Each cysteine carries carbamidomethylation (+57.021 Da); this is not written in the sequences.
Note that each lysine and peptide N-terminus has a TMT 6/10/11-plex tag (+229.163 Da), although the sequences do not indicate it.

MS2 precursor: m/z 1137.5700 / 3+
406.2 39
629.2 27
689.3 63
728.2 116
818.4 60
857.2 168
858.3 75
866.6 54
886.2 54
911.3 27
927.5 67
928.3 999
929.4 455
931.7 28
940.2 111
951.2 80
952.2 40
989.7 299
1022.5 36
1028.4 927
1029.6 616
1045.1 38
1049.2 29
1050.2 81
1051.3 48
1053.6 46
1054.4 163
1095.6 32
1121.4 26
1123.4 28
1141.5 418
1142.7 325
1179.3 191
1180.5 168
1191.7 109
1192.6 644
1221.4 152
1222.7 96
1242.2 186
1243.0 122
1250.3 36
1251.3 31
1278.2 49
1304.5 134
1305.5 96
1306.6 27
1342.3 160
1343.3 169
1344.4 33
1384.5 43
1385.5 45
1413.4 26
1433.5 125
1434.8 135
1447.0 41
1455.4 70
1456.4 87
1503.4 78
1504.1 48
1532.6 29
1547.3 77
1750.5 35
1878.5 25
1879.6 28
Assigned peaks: 689.3 -> y7 | 1028.4 -> y10 | 1141.5 -> y11 | 1304.5 -> y12 | 1433.5 -> y13 | 1532.6 -> y14 | 1095.6 -> y19++ | 1242.2 -> y22++ | 1342.3 -> y24++ | 629.2 -> b4 | 728.2 -> b5 | 857.2 -> b6 | 928.3 -> b7 | 1221.4 -> b10 | 1384.5 -> b11 | 940.2 -> b15++ | 989.7 -> b16++ | 1054.4 -> b17++ | 1191.7 -> b19++ | 1123.4 -> y11-H2O | 911.3 -> b7-NH3 | 858.3 -> b6 iso1 | 929.4 -> b7 iso1 | 1029.6 -> y10 iso1 | 1305.5 -> y12 iso1 | 1385.5 -> b11 iso1
Plausible peptides:
* NGNNVEAPPVYDSYEVEYLPIEGLLSSGR	almost certain, 99%
Calculated mass: 3409.6881 Da | Explained intensity: 63% | Bonds covered: 12 of 28 | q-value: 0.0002 | Measured neutral mass: 3409.688 Da | Stretches of unproven order: N1-N4, P8-V10, D12-E15, P20-E22, G23-R29

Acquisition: The sample was obtained from Mus musculus. Protease for the digest: trypsin. Tandem mass spectra were obtained by CID. The fragment scans are low resolution (about ±0.5 m/z).